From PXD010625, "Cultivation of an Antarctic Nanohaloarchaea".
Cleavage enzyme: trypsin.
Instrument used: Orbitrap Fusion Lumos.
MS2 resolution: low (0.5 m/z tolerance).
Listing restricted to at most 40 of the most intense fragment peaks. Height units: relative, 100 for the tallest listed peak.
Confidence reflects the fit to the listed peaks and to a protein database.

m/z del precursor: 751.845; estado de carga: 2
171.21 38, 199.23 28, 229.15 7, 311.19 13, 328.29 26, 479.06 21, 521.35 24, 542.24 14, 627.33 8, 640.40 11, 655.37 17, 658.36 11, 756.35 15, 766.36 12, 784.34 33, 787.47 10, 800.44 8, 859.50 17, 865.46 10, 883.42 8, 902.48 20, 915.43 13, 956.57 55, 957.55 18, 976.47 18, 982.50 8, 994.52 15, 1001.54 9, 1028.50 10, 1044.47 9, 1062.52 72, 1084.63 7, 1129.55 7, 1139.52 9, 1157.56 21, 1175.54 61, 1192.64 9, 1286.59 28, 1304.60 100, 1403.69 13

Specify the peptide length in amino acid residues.
A total of 12 residues.

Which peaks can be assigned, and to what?
m/z 311.19: y2 +YE
m/z 521.35: y4 +PL
m/z 658.36: y5 +H
m/z 787.47: y6 +E
m/z 902.48: y7 +D
m/z 1062.52: y8 +C[Carbamidomethyl]
m/z 1175.54: y9 +L
m/z 1304.60: y10 +E
m/z 1403.69: y11 +V
m/z 199.23: b2 +VV
m/z 328.29: b3 +E
m/z 982.50: b8
m/z 1192.64: b10 +PL
m/z 640.40: y5-18
m/z 1044.47: y8-18
m/z 1157.56: y9-18
m/z 1286.59: y10-18
m/z 171.21: a2

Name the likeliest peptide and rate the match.
VVELC[Carbamidomethyl]DEHPLYE
Match probability: 99%

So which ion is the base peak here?
m/z 1304.60 represents y10, namely the last 10 residues (ELCDEHPLYE), charge 1+.

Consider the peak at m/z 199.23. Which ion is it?
The ion observed at m/z 199.23 is b2. It represents the first 2 residues (VV), charge 1+.

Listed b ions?
b2, b3, b8 and b10.

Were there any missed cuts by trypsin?
None present.